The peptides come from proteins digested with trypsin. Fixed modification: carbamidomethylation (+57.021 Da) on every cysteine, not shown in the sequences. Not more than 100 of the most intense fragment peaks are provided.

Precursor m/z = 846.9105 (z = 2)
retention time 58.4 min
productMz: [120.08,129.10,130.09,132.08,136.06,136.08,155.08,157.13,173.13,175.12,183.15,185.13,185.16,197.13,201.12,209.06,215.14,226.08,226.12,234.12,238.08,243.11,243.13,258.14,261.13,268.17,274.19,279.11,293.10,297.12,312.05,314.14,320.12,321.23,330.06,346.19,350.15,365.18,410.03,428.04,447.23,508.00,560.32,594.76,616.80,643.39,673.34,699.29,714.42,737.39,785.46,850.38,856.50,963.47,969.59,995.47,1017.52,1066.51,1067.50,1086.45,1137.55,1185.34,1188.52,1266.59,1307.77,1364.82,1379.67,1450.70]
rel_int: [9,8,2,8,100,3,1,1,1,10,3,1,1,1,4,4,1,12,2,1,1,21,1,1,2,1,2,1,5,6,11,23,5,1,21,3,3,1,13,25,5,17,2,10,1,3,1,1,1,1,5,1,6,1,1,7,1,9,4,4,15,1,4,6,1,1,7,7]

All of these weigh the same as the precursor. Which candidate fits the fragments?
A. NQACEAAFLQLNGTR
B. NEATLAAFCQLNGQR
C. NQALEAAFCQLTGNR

Answer: C
Counting the matched b and y ions gives 7 for A, 1 for B and 12 for C.

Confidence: 99%
Labelled peaks: 175.12 (y1); 346.19 (y3); 447.23 (y4); 560.32 (y5); 995.47 (y8); 1066.51 (y9); 1137.55 (y10); 1266.59 (y11); 1379.67 (y12); 1450.70 (y13); 243.11 (b2); 314.14 (b3); 226.08 (b2-NH3); 297.12 (b3-NH3); 120.08 (immonium F)